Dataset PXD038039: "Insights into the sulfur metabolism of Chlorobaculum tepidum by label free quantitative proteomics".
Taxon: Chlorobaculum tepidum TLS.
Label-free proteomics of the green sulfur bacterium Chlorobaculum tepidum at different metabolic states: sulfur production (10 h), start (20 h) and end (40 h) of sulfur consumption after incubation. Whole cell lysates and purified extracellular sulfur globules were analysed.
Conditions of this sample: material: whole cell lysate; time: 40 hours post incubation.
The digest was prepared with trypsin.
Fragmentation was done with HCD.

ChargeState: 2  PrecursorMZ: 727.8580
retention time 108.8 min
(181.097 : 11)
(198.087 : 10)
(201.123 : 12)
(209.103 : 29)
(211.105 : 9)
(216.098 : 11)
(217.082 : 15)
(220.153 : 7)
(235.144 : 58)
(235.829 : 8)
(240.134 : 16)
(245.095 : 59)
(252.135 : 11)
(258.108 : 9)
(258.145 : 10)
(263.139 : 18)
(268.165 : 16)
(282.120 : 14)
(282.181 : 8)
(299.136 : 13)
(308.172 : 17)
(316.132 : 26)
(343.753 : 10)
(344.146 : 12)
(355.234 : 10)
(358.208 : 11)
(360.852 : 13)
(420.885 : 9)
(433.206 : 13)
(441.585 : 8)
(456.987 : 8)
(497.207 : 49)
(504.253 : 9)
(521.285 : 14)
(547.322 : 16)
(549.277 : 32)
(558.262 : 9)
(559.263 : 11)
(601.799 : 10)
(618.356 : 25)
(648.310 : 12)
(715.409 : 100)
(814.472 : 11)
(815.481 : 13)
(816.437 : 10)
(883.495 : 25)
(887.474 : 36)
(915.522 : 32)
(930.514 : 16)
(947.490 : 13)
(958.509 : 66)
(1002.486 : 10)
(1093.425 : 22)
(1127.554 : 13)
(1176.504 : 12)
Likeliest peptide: SGHPGLPLGAAPM(+15.99)AY
Match probability: 90%
Modifications: oxidation on M13
Chemical formula: C65H99N17O19S
Monoisotopic mass: 1453.7024 Da
Precursor mass error: -0.6 ppm
Bonds covered: 6 of 14
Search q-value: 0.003
Source protein: Transketolase (tkt, Q8KBB9)
Location: 45-59
Species: Chlorobaculum tepidum
Neutral mass: 1453.701 Da
Residues the ladder does not order: S1-H3, P4-L6, P7-G9, P12-M13, A14-Y15
Labelled peaks:
* 497.207 = y4
* 282.120 = b3
* 549.277 = b6
* 816.437 = b9
* 887.474 = b10
* 958.509 = b11
* 601.799 = b13²⁺
* 433.206 = y4-CH4SO
* 521.285 = a6
* 930.514 = a11
* 240.134 = internal-AAP
* 268.165 = internal-PGL
* 316.132 = internal-APM(+15.99)